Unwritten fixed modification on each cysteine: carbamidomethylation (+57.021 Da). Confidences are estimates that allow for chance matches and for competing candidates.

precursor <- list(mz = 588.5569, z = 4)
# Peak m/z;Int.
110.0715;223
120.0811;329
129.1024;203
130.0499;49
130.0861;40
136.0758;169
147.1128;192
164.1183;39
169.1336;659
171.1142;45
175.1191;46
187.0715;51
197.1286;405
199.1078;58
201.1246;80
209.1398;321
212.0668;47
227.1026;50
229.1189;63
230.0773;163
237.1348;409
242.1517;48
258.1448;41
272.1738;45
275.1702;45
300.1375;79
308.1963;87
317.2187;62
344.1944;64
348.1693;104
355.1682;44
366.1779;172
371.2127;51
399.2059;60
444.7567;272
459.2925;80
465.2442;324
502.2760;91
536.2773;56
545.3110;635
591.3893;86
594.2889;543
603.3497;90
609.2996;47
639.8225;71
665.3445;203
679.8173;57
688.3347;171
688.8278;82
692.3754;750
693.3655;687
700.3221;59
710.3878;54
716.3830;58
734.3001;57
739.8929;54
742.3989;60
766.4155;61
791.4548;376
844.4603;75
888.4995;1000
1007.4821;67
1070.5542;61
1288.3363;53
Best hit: HVEVEVKDINDNAPVFPMAVK (0.99)
Modified residues: none; Intensity explained: 79%; From protein: Protocadherin alpha-3 (PCDHA3, Q9Y5H8); Organism: Homo sapiens; Measured neutral mass: 2350.198 Da
Fragment ions: 147.1128 is y1 +K; 317.2187 is y3 +AV; 545.3110 is y5 +PM; 692.3754 is y6 +F; 791.4548 is y7 +V; 888.4995 is y8 +P; 444.7567 is y8^2; 237.1348 is b2 +HV; 366.1779 is b3 +E; 465.2442 is b4 +V; 594.2889 is b5 +E; 693.3655 is b6 +V; 639.8225 is b11^2; 129.1024 is y1-H2O; 130.0861 is y1-NH3; 348.1693 is b3-H2O; 688.3347 is b12-NH3^2; 209.1398 is a2; 169.1336 is int PV-CO; 171.1142 is int AV; 197.1286 is int PV; 201.1246 is int VE-CO; 229.1189 is int VE; 230.0773 is int ND; 300.1375 is int PMA; 344.1944 is int PVF; 399.2059 is int PMAV; 110.0715 is imm. H; 120.0811 is imm. F

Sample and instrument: The analysed material came from Homo sapiens. Acquired with HCD fragmentation.